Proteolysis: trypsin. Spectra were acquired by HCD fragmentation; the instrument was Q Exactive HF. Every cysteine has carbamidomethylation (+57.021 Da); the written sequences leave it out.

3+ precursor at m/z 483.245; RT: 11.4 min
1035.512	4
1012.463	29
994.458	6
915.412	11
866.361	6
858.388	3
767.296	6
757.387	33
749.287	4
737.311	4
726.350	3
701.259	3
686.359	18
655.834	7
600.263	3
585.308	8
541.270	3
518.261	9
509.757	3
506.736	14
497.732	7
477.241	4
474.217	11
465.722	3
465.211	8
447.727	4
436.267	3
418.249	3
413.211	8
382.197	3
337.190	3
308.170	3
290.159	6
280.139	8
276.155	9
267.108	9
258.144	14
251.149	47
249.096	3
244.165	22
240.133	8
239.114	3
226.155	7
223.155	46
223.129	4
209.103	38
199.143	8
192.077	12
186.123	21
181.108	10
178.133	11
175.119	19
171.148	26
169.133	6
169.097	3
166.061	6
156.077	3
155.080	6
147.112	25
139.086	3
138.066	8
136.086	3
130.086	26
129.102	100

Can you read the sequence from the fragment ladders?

Precursor neutral mass is 1446.713 Da (m/z 483.245, charge state 3+).

y series read C-terminus first; origin at water plus a proton (19.018):
y1 147.112: +128.094 = K
y2 276.155: +129.043 = E
y3 413.211: +137.056 = H
y4 541.270: +128.059 = Q
y 858.388: +317.118 = possibly M + W
y 915.412: +57.024 = G
y 1012.463: +97.051 = P
Going from the last y ion to the whole peptide (MH+): 435.26 = a gap, left open

From the N-terminus, the b series, with one proton (1.007) as its origin:
b2 251.149: +250.142 = possibly H + L/I
b3 308.170: +57.021 = G
b4 436.267: +128.097 = K
b 1035.512: +599.245 = a gap, left open
Last b ion to whole peptide (MH+, less water): 394.20 = a gap, left open

Result: (250.142 Da)GKPG(317.118 Da)QHEK, incomplete where a mass is shown.

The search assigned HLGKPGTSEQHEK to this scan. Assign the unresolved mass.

- HL: calculated 250.143, observed 250.142
- TSE: calculated 317.122, observed 317.118
The peptide's calculated mass is 1446.722 Da.

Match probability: 99%
Assigned peaks: y1 at 147.112; y2 at 276.155; y3 at 413.211; y4 at 541.270; y7 at 858.388; y8 at 915.412; y9 at 1012.463; y9^2 at 506.736; y12^2 at 655.834; b2 at 251.149; b3 at 308.170; b4 at 436.267; b10 at 1035.512; b10^2 at 518.261; y1-H2O at 129.102; y1-NH3 at 130.086; y2-H2O at 258.144; y9-H2O at 994.458; y9-H2O^2 at 497.732; b3-H2O at 290.159; b4-H2O at 418.249; b7-H2O^2 at 337.190; a2 at 223.155; precursor-H2O^3 at 477.241; internal PGTSEQ at 600.263